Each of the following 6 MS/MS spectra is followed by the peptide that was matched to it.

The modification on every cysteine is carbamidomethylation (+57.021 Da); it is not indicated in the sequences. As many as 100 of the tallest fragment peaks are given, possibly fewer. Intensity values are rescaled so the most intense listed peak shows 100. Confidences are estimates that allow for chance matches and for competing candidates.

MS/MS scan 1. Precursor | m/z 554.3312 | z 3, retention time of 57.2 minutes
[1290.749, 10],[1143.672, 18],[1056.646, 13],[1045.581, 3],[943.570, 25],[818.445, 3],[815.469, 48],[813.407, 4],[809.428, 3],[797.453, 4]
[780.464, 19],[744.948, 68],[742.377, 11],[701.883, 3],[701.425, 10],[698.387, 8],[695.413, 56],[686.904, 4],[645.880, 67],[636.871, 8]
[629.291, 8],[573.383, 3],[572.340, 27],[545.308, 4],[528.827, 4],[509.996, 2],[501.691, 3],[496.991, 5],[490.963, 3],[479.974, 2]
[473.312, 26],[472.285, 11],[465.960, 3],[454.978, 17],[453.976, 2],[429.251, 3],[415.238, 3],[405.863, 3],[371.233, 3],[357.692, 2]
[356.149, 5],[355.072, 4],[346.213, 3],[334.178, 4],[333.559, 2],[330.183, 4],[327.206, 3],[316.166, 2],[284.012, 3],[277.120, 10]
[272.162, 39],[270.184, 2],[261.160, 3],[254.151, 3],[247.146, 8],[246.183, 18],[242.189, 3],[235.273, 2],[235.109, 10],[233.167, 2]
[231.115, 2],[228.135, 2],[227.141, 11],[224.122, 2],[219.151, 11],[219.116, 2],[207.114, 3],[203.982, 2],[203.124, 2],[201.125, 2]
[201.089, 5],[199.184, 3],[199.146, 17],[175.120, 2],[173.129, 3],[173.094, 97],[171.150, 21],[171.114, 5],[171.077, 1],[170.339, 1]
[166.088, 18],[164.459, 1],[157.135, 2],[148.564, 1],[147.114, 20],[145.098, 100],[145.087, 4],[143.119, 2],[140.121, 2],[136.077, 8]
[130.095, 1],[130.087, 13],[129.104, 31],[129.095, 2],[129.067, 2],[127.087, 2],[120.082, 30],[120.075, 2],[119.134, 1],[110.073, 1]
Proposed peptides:
1. TAVVFSLKNEVGGLVK [0.99]
Molecular formula: C76H129N19O22
Peak assignments:
120.082,imm F
129.104,y1-H2O
130.087,y1-NH3
143.119,int(AV-CO)
145.098,a2
147.114,y1
171.114,int(AV)
171.150,int(VV-CO)
173.094,b2
173.129,int(SL-CO)
199.146,int(VV)
201.125,int(SL)
207.114,int(FS-CO)
219.151,int(VF-CO)
228.135,int(GGL)
235.109,int(FS)
242.189,int(LK)
246.183,y2
247.146,int(VF)
254.151,b3-H2O
270.184,int(AVV)
272.162,b3
316.166,int(VFS-H2O)
327.206,int(VGGL)
334.178,int(VFS)
346.213,int(VVF)
371.233,b4
472.285,y9 2+
473.312,y5
528.827,y10 2+
545.308,b10 2+
572.340,y11 2+
636.871,y12-H2O 2+
645.880,y12 2+
686.904,y13-NH3 2+
695.413,y13 2+
701.425,y7
744.948,y14 2+
780.464,y15 2+
797.453,y8-H2O
815.469,y8
943.570,y9
1056.646,y10
1143.672,y11
1290.749,y12

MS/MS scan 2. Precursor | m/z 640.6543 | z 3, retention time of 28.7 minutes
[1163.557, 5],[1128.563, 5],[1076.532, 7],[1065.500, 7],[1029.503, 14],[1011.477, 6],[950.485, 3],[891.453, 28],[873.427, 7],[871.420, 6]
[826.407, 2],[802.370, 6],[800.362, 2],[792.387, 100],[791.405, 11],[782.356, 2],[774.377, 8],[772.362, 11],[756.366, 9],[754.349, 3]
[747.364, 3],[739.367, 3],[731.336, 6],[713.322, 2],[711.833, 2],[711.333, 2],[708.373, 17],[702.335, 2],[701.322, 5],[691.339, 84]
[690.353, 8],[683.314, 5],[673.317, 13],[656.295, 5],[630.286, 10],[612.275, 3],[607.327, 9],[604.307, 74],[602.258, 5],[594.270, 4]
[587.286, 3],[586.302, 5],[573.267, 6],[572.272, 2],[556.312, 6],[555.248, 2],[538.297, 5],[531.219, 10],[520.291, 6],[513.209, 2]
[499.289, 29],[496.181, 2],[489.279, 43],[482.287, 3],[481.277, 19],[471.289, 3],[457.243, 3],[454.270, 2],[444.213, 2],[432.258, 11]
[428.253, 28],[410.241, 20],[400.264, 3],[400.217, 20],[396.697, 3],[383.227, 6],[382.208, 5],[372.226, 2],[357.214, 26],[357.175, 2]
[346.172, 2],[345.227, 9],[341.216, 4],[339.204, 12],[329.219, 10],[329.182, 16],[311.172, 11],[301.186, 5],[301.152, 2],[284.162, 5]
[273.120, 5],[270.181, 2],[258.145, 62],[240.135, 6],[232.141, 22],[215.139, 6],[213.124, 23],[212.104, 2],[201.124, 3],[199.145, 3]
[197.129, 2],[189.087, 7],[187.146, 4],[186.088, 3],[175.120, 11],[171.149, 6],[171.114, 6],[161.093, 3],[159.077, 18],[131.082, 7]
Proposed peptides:
1. SAVVAAGGGSSGQVTSN[+0.9840]GSIGR [0.99]
Molecular formula: C76H130N26O32
Peak assignments:
131.082,a2
159.077,b2
161.093,int(TS-CO)
171.114,int(AV)
171.149,int(VV-CO)
175.120,y1
186.088,int(GQ)
189.087,int(TS)
199.145,int(VV)
201.124,int(VT)
232.141,y2
240.135,b3-H2O
258.145,b3
270.181,int(AVV)
273.120,int(SGQ)
311.172,int(QVT-H2O)
329.182,int(QVT)
329.219,a4
339.204,b4-H2O
345.227,y3
346.172,y7 2+
357.214,b4
396.697,y8 2+
410.241,b5-H2O
428.253,b5
432.258,y4
481.277,b6-H2O
489.279,y5
499.289,b6
538.297,b7-H2O
556.312,b7
586.302,y6-H2O
587.286,y6-NH3
604.307,y6
691.339,y7
702.335,y16-H2O 2+
711.333,y16 2+
711.833,y16 2+ isotope
774.377,y8-H2O
792.387,y8
826.407,b11-H2O
891.453,y9
1029.503,b13
1076.532,y11
1128.563,b14

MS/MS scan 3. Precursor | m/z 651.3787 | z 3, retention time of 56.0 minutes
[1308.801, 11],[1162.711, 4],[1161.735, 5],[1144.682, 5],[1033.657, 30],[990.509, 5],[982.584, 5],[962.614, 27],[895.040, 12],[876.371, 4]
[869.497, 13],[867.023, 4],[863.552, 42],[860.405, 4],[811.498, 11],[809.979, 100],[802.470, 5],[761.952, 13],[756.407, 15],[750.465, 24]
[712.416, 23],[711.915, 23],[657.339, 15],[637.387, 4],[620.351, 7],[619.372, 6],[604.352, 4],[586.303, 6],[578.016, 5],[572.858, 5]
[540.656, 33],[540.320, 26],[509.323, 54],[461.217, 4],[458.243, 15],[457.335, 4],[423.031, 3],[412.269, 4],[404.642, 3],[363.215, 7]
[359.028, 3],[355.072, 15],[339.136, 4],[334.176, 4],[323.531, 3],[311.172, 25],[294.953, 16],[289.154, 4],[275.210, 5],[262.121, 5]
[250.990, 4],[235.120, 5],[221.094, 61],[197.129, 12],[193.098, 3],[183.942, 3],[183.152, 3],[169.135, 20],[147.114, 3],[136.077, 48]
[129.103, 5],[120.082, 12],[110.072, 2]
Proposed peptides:
1. YGLPVNFQAVLLQPHKK [0.99]
Molecular formula: C93H146N24O22
Peak assignments:
110.072,imm H
120.082,imm F
129.103,y1-H2O
136.077,imm Y
147.114,y1
169.135,int(PV-CO)
193.098,a2
197.129,int(PV)
221.094,b2
235.120,int(PH)
262.121,int(NF)
275.210,y2
311.172,int(PVN)
334.176,b3
363.215,int(PHK)
412.269,y3
458.243,int(PVNF)
461.217,int(NFQA)
509.323,y4
540.320,y14 3+
540.656,y14 3+ isotope
572.858,y10-NH3 2+
578.016,y15 3+
586.303,int(PVNFQ)
620.351,y5-NH3
637.387,y5
657.339,int(PVNFQA)
711.915,y12 2+
712.416,y12 2+ isotope
750.465,y6
809.979,y14 2+
863.552,y7
895.040,y16 2+
962.614,y8
990.509,b9
1033.657,y9
1144.682,y10-NH3
1161.735,y10
1308.801,y11

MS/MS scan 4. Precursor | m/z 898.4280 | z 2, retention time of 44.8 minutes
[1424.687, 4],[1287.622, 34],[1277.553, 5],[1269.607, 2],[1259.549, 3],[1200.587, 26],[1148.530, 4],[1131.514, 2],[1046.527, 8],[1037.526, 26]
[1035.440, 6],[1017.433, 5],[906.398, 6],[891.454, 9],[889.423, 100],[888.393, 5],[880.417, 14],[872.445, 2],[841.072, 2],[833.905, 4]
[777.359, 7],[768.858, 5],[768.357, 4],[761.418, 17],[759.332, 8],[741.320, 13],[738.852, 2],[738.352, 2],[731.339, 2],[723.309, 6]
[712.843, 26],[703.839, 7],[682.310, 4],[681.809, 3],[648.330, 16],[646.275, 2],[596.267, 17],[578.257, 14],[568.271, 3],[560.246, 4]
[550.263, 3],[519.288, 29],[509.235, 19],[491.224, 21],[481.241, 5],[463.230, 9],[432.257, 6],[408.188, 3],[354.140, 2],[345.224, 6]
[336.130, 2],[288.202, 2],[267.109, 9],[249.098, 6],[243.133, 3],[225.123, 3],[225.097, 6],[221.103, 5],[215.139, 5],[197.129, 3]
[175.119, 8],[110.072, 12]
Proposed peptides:
1. ELEHSYFELESSGLR [0.99]
Molecular formula: C79H118N20O28
Peak assignments:
110.072,imm H
175.119,y1
215.139,a2
225.097,int(HS)
225.123,b2-H2O
243.133,b2
249.098,int(EH-H2O)
267.109,int(EH)
288.202,y2
336.130,int(EHS-H2O)
345.224,y3
354.140,int(EHS)
432.257,y4
481.241,a4
491.224,b4-H2O
509.235,b4
519.288,y5
568.271,a5
578.257,b5-H2O
596.267,b5
648.330,y6
703.839,y12-H2O 2+
712.843,y12 2+
731.339,a6
741.320,b6-H2O
759.332,b6
761.418,y7
768.357,y13-H2O 2+
768.858,y13-NH3 2+
777.359,y13 2+
833.905,y14 2+
872.445,y8-H2O
888.393,b7-H2O
889.423,precursor-H2O 2+
906.398,b7
1017.433,b8-H2O
1035.440,b8
1037.526,y9
1148.530,b9
1200.587,y10
1259.549,b10-H2O
1269.607,y11-H2O
1287.622,y11
1424.687,y12

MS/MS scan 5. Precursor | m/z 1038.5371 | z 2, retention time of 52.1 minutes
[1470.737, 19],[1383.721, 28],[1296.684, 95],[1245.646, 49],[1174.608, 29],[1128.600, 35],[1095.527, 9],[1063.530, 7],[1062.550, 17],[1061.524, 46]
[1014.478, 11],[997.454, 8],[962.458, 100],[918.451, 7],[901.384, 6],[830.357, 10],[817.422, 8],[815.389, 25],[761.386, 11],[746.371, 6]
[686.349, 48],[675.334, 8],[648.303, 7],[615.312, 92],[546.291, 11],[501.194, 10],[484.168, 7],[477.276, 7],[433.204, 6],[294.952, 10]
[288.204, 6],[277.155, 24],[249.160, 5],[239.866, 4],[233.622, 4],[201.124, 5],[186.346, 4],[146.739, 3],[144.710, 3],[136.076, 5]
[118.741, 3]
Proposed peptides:
1. YLLSQSSPAPLTAAEEELR isolated at M+1 [0.90]
Molecular formula: C91H147N23O32
Peak assignments:
136.076,imm Y
249.160,a2
277.155,b2
288.204,y2
477.276,b4
546.291,y4
675.334,y5
746.371,y6
761.386,b7-H2O
918.451,y8
1128.600,y10
1296.684,y12
1383.721,y13
1470.737,y14

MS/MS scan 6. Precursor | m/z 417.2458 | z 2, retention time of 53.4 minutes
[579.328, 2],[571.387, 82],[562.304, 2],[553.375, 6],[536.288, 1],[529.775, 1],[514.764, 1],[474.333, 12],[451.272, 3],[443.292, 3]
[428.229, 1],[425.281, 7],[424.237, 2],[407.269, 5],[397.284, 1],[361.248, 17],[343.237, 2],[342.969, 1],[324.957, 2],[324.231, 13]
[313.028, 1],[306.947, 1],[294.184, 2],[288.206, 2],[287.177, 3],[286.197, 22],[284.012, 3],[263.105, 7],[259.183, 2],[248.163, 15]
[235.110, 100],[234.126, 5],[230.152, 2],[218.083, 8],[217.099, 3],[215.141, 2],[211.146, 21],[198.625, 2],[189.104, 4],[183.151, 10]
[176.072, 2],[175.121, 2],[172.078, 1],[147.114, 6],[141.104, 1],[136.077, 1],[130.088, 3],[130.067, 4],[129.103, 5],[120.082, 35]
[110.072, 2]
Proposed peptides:
1. N[+0.9840]FPLLTK [0.99]
Molecular formula: C40H64N8O11
Peak assignments:
120.082,imm F
129.103,y1-H2O
130.088,y1-NH3
147.114,y1
183.151,int(PL-CO)
211.146,int(PL)
215.141,int(LT)
230.152,y2-H2O
235.110,a2
248.163,y2
263.105,b2
286.197,y5 2+
324.231,int(PLL)
343.237,y3-H2O
361.248,y3
425.281,int(PLLT)
474.333,y4
553.375,y5-H2O
571.387,y5

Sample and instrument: The sample material stems from Homo sapiens. The proteins had been digested by trypsin. Note that fragmentation was by HCD.